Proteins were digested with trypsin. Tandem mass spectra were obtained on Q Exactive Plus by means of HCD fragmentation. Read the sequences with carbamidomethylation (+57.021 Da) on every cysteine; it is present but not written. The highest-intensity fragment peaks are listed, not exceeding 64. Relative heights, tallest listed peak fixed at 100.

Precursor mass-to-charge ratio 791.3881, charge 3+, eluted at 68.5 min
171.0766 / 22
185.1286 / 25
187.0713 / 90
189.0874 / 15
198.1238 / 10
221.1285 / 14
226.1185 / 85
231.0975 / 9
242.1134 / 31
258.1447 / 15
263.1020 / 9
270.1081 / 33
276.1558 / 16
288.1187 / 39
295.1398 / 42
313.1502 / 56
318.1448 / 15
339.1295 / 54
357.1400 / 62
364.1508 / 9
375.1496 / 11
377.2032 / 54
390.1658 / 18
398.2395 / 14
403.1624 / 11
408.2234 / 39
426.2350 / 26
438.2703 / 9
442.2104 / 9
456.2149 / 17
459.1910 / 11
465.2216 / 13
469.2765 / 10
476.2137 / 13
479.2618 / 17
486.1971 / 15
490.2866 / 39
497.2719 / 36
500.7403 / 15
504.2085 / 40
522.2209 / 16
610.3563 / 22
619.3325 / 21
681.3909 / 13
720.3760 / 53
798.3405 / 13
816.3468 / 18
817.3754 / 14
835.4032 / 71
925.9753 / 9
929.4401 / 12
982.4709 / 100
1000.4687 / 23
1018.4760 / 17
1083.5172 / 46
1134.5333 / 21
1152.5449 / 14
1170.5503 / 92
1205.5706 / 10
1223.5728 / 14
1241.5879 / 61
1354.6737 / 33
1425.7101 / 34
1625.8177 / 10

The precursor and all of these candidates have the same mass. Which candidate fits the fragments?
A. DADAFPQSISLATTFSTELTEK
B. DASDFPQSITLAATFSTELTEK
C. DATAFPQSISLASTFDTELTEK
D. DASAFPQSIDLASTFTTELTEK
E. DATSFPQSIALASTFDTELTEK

E; DATSFPQSIALASTFDTELTEK. Matched b and y ion counts: 6 for A, 6 for B, 14 for C, 6 for D and 19 for E.

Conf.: 0.99
Explained peaks: 276.1558: y2, 377.2032: y3, 490.2866: y4, 619.3325: y5, 720.3760: y6, 835.4032: y7, 982.4709: y8, 1083.5172: y9, 1170.5503: y10, 1241.5879: y11, 1354.6737: y12, 1425.7101: y13, 1625.8177: y15, 925.9753: y17^2, 187.0713: b2, 288.1187: b3, 375.1496: b4, 522.2209: b5, 1018.4760: b10, 258.1447: y2-18, 1152.5449: y10-18, 1223.5728: y11-18, 270.1081: b3-18, 357.1400: b4-18, 504.2085: b5-18, 816.3468: b8-18, 929.4401: b9-18, 1000.4687: b10-18, 171.0766: int TS-18, 185.1286: int IA, 189.0874: int TS, 198.1238: int PQ-28, 226.1185: int PQ, 231.0975: int TE, 263.1020: int FD, 295.1398: int PQS-18, 313.1502: int PQS, 364.1508: int TFD, 426.2350: int PQSI, 497.2719: int PQSIA, 610.3563: int PQSIAL